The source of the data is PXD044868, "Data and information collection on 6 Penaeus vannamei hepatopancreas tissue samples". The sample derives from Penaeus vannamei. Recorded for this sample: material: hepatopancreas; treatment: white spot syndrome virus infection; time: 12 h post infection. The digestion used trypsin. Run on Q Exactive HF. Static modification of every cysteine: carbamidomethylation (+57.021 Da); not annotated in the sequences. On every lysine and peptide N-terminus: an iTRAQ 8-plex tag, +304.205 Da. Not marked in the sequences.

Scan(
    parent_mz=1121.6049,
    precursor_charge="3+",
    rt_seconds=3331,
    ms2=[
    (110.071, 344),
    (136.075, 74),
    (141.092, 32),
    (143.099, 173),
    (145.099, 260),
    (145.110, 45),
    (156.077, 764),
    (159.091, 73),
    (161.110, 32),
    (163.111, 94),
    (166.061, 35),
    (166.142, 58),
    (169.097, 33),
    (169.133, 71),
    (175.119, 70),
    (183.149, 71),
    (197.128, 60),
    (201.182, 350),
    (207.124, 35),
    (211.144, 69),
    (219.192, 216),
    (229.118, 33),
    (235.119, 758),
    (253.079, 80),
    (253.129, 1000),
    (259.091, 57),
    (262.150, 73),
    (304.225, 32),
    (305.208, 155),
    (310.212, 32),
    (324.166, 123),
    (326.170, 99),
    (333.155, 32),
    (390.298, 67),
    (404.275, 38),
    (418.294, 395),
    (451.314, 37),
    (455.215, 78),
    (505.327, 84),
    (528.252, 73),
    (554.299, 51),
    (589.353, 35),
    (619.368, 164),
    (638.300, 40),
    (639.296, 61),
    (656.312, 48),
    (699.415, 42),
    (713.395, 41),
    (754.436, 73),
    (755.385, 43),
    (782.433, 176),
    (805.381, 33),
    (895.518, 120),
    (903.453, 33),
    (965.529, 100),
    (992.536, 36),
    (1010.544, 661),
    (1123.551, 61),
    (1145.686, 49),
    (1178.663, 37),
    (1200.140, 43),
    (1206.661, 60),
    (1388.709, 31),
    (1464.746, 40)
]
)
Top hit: LSNYLDPVEELSWDKPIVQGFAPH
Confidence: high, 99%
PTMs: only the fixed ones
Calculated monoisotopic mass: 3361.7808 Da
Precursor error: +3.6 ppm
Bond coverage: 16 of 23
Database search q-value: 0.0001
Order taken from the database: P7-V8, L11-D14, P16-I17, G20-F21
Interpreted peaks: 156.077 = y1, 253.129 = y2, 324.166 = y3, 528.252 = y5, 656.312 = y6, 755.385 = y7, 965.529 = y9, 699.415 = y10++, 418.294 = b1, 505.327 = b2, 619.368 = b3, 782.433 = b4, 895.518 = b5, 1010.544 = b6, 1206.661 = b8, 1464.746 = b10, 235.119 = y2-H2O, 639.296 = y6-NH3, 992.536 = b6-H2O, 390.298 = a1, 754.436 = a4, 1178.663 = a8, 169.097 = internal-AP, 169.133 = internal-PV-CO, 183.149 = internal-PI-CO, 197.128 = internal-PV, 211.144 = internal-PI, 229.118 = internal-LD, 259.091 = internal-EE, 310.212 = internal-PIV, 326.170 = internal-LDP, 333.155 = internal-QGF, 455.215 = internal-PVEE, 110.071 = immonium H, 136.075 = immonium Y, 159.091 = immonium W